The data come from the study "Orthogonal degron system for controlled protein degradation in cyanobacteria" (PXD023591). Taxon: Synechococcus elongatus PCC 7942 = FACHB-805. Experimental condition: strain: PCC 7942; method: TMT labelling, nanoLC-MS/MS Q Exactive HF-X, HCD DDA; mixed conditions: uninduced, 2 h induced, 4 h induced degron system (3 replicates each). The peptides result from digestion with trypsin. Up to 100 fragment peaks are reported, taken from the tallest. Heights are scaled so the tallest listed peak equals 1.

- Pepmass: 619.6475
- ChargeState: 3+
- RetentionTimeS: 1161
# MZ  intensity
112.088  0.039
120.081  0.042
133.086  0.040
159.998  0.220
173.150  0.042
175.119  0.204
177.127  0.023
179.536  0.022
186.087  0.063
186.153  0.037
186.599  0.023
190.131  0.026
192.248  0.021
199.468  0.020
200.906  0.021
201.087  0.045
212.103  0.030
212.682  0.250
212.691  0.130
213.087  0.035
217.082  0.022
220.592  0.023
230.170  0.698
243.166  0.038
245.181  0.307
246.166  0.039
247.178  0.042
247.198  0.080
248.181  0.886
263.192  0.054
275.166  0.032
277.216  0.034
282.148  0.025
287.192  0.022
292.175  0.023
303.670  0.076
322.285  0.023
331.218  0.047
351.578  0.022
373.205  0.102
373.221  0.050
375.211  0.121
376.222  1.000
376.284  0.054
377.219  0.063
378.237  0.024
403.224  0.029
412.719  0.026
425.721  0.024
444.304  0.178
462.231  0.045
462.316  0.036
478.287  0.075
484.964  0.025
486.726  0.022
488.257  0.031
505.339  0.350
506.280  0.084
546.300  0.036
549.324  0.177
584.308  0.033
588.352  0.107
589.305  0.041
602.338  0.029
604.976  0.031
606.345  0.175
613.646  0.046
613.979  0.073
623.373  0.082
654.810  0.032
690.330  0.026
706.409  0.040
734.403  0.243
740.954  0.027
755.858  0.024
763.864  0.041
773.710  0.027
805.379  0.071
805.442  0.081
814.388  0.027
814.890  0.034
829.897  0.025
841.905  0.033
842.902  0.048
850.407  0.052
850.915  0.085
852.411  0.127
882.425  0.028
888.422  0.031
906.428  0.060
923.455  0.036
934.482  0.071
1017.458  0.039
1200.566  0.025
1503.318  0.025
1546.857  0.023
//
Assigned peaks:
112.088,imm. R-NH3
120.081,imm. F
175.119,y1
230.170,intact tag
303.670,y5²⁺
331.218,b1
462.231,y8²⁺
478.287,b2
488.257,y4-NH3
549.324,b3
589.305,y5-NH3
606.345,b4
613.646,p-H2O³⁺
613.979,p-NH3³⁺
654.810,y12²⁺
690.330,y13²⁺
706.409,a5
734.403,b5
763.864,y14²⁺
805.379,y7-NH3
805.442,b6
906.428,y8-NH3
923.455,y8
934.482,b7
First choice: [TMT6plex]-TFAGQAETSETSSRR (0.99)
Mods: a TMT 6/10/11-plex tag on the N-terminus | Formula: C73[13C]4H126N23[15N]O29 | Monoisotopic mass: 1855.9227 Da | Share of listed intensity explained: 30% | Bond coverage: 9 of 14 | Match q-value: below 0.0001 | Protein: Uncharacterized protein (Synpcc7942_0843, Q31PZ5) | Location: 111-125 | Taxon: Synechococcus elongatus | Neutral mass: 1855.921 Da | Order taken from the database: T8-E10, T11-R14